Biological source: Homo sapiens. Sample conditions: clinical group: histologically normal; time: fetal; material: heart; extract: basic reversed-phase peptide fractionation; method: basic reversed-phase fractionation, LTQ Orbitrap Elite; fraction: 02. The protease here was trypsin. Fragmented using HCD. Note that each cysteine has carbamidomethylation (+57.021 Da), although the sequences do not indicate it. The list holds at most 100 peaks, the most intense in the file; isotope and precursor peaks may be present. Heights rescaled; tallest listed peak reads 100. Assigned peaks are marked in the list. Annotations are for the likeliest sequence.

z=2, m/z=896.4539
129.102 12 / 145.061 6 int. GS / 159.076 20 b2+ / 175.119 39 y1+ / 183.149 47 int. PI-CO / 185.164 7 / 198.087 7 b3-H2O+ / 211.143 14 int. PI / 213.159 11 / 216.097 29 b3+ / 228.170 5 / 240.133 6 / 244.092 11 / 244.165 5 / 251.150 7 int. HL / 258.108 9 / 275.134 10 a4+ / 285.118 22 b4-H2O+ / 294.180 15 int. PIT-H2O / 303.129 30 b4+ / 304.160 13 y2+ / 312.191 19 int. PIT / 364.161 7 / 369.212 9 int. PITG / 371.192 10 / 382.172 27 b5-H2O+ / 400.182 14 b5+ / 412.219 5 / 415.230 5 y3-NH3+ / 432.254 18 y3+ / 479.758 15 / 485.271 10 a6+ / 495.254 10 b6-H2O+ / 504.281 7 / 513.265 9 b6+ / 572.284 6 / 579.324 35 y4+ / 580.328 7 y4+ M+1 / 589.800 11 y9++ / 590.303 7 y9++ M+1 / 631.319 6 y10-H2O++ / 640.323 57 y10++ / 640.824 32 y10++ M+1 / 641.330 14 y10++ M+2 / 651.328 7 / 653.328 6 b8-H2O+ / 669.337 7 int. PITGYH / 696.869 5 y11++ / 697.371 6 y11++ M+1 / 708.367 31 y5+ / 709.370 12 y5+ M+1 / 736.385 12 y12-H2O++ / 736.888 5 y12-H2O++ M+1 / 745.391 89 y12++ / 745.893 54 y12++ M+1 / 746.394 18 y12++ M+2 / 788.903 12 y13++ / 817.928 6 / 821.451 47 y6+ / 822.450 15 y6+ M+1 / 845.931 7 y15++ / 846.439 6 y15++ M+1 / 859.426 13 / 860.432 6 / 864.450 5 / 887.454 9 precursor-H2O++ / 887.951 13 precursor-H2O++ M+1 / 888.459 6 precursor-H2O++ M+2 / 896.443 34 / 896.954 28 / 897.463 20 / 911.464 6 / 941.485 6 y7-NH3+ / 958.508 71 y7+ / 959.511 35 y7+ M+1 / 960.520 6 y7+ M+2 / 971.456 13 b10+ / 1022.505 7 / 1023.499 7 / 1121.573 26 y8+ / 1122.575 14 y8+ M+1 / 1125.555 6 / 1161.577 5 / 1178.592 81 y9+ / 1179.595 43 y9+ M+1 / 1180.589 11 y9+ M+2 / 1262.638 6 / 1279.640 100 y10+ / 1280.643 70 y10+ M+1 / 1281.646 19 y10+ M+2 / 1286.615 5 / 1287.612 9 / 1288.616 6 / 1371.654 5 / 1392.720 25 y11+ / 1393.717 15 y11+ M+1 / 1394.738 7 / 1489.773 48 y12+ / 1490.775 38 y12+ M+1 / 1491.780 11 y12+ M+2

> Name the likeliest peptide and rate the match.
TGGSPITGYHLEFKER
Probability: 99%